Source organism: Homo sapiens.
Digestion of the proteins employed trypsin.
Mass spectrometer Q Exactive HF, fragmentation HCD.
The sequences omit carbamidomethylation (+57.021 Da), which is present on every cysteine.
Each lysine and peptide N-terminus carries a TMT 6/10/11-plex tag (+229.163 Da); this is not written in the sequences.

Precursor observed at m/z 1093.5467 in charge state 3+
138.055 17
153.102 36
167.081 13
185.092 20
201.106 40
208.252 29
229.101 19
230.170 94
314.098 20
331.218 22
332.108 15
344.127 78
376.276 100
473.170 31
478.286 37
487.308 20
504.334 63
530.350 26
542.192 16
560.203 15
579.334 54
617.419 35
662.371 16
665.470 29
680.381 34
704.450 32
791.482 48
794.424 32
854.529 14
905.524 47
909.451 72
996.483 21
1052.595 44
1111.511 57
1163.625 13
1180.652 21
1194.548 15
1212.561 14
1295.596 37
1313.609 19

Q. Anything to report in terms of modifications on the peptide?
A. The answer is no.

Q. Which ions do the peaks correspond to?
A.
376.276 → y(1)
504.334 → y(2)
617.419 → y(3)
704.450 → y(4)
791.482 → y(5)
905.524 → y(6)
1052.595 → y(7)
1180.652 → y(8)
331.218 → b(1)
478.286 → b(2)
579.334 → b(3)
680.381 → b(4)
794.424 → b(5)
909.451 → b(6)
996.483 → b(7)
1111.511 → b(8)
1212.561 → b(9)
1313.609 → b(10)
487.308 → y(2)-NH3
1163.625 → y(8)-NH3
662.371 → b(4)-H2O
1194.548 → b(9)-H2O
1295.596 → b(10)-H2O
201.106 → int PM-CO
229.101 → int PM
314.098 → int DES-H2O
332.108 → int DES
344.127 → int PMD
473.170 → int PMDE
560.203 → int PMDES
230.170 → tag ion

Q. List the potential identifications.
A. {"TFTTNDSDTTIPMDESLQFNSSLQK": "99%"}

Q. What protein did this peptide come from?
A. Golgi SNAP receptor complex member 2 (GOSR2, O14653), residues 108 to 132.